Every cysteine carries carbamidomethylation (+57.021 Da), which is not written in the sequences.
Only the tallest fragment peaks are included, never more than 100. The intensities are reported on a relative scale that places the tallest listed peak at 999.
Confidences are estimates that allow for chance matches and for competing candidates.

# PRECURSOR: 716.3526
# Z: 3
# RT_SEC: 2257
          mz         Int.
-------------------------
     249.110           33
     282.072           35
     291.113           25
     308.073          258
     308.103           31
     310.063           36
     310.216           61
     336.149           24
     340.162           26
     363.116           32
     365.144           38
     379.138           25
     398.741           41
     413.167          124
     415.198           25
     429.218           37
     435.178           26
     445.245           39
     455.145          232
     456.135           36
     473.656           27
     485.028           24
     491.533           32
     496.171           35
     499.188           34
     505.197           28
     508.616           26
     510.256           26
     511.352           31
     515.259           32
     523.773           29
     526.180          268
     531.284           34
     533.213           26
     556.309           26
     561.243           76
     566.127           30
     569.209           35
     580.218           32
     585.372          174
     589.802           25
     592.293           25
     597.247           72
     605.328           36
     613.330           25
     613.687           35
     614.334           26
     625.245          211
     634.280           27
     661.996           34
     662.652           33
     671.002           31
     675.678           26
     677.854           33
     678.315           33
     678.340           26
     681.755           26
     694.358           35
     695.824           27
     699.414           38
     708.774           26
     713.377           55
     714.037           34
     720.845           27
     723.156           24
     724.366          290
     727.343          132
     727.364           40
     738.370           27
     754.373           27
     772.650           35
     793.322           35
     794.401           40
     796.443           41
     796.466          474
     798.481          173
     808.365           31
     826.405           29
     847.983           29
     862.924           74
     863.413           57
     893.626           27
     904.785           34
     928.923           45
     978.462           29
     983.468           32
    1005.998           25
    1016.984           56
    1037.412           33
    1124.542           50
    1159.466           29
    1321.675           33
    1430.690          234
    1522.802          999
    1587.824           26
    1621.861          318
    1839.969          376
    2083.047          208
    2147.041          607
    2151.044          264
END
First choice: M[Oxidation]CFAVPAEDWKPNPVLTR - 99%
Mass error: +0.9 ppm
Intensity explained: 56%
Cleavages seen: 11 of 17
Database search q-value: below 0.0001
From protein: Citrate synthase (CCNA_01983, A0A0H3C985)
Protein positions: 200-217
Taxon: Caulobacter vibrioides
Precursor neutral mass: 2146.036 Da
Annotation: 308.073: b_2, 308.103: int. CF, 398.741: y_7++, 413.167: int. PAED, 455.145: b_3, 526.180: b_4, 585.372: y_5, 597.247: a_5, 613.330: y_10++, 625.245: b_5, 677.854: y_11++, 699.414: y_6, 713.377: y_12++, 727.343: int. PAEDWK, 793.322: b_7, 796.466: y_7, 978.462: b_17-NH3++, 1037.412: b_9, 1522.802: y_13, 1621.861: y_14, 1839.969: y_16, 2147.041: precursor

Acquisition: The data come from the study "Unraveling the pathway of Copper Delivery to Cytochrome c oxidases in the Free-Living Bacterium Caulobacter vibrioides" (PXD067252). Material from Caulobacter vibrioides NA1000 was analysed. Sample details: strain: NA1000; material: whole cells. enzyme=trypsin. Acquisition instrument: timsTOF Pro.